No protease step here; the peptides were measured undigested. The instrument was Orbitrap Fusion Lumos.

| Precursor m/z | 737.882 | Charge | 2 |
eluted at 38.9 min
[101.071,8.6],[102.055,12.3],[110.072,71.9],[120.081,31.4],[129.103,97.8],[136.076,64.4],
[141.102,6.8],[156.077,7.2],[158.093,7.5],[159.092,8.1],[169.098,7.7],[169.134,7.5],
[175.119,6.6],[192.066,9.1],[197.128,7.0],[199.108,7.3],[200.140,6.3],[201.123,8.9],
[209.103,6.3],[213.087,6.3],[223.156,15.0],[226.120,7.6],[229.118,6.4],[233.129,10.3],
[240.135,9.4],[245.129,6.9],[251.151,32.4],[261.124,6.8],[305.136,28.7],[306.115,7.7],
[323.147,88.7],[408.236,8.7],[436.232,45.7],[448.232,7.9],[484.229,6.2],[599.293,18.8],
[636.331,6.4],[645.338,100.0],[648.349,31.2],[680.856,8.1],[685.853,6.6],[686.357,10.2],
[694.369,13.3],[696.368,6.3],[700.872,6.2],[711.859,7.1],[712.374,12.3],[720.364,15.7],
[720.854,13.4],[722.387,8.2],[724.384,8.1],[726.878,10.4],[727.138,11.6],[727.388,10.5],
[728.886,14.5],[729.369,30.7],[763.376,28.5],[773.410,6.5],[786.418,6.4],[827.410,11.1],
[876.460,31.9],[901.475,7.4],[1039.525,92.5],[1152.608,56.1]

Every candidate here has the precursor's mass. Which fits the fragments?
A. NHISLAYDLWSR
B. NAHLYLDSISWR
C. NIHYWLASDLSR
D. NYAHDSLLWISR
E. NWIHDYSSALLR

Option B. Ion matches (b and y): 3 for A, 14 for B, 3 for C, 2 for D and 2 for E.

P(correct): 90%
Fragment ions:
m/z 110.072: immonium H
m/z 136.076: immonium Y
m/z 158.093: a2
m/z 159.092: immonium W
m/z 175.119: y1
m/z 201.123: int SI
m/z 209.103: int AH
m/z 223.156: int HL-28
m/z 229.118: int LD
m/z 251.151: int HL
m/z 305.136: b3-18
m/z 323.147: b3
m/z 408.236: a4
m/z 436.232: b4
m/z 448.232: y3
m/z 599.293: b5
m/z 636.331: y10-18^2
m/z 645.338: y10^2
m/z 648.349: y5
m/z 680.856: y11^2
m/z 694.369: b6-18
m/z 712.374: b6
m/z 729.369: p-17^2
m/z 763.376: y6
m/z 827.410: b7
m/z 876.460: y7
m/z 1039.525: y8
m/z 1152.608: y9